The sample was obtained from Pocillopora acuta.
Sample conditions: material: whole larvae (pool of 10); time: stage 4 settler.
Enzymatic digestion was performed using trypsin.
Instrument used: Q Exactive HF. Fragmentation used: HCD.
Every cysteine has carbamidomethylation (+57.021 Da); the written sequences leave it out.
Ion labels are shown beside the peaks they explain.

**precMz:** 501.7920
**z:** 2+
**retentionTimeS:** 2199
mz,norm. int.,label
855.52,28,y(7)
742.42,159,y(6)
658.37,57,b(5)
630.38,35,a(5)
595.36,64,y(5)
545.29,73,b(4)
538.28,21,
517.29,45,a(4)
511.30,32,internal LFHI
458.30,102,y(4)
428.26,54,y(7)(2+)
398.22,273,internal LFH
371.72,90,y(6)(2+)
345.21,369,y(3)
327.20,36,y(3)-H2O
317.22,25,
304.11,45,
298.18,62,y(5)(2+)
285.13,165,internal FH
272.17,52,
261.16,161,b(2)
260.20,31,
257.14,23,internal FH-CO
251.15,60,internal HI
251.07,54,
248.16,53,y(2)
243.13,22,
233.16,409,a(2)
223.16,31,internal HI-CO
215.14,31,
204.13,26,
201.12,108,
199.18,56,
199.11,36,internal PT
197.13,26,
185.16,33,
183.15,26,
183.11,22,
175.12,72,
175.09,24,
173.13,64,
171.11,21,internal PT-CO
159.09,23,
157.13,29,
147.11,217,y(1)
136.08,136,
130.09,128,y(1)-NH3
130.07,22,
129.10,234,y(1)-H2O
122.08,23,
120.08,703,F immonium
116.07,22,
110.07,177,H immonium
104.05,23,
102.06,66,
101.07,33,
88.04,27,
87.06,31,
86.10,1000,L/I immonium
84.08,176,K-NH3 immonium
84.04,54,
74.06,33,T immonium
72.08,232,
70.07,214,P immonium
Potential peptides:
* FLFHIPTK: confident, 99%
Modified residues: none | Bonds covered: 7 of 7 | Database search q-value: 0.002 | Neutral mass: 1001.569 Da